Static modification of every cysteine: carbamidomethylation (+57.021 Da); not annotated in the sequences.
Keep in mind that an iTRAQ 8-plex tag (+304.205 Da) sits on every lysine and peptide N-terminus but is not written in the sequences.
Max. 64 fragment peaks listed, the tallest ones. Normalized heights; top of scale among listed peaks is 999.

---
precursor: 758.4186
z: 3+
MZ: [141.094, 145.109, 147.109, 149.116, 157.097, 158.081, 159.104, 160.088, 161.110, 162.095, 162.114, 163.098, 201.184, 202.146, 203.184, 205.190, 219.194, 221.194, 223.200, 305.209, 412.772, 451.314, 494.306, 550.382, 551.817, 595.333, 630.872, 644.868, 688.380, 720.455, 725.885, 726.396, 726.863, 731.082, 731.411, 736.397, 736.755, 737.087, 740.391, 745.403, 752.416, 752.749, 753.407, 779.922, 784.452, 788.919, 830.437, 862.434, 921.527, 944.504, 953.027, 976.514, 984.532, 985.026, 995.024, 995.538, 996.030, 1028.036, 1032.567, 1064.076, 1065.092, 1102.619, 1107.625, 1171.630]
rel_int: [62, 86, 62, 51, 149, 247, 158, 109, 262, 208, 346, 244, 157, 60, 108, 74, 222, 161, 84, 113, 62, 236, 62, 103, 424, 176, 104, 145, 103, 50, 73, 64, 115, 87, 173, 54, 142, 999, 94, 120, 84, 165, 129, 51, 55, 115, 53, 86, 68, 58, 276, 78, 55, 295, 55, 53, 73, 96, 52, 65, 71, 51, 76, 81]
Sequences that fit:
- SKYDSVSNSM[Oxidation]VK (firm, 99%)
Modifications: oxidation on M10; Monoisotopic mass: 2272.2501 Da; Matched intensity: 41%; Species: Phaeodactylum tricornutum; Measured neutral mass: 2272.234 Da
Labelled peaks: 737.087 (prec-CH4SO+++), 551.817 (b4++), 451.314 (y1+), 595.333 (b5++), 752.749 (prec-NH3+++), 644.868 (b6++), 745.403 (b8++), 788.919 (b9++), 305.209 (cleaved tag), 550.382 (y2+), 688.380 (b7++), 862.434 (b10++), 752.416 (prec-H2O+++), 1171.630 (y8+), 1107.625 (y8-CH4SO+), 921.527 (y6-CH4SO+), 494.306 (b3++), 412.772 (b2++), 784.452 (y4+), 736.397 (b8-H2O++), 779.922 (b9-H2O++), 1102.619 (b4+), 720.455 (y4-CH4SO+)

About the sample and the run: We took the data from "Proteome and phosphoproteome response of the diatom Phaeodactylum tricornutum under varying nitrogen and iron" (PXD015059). Sample origin: Phaeodactylum tricornutum. The sample: material: cells. The protease used was trypsin. For these measurements the instrument was LTQ Orbitrap Velos.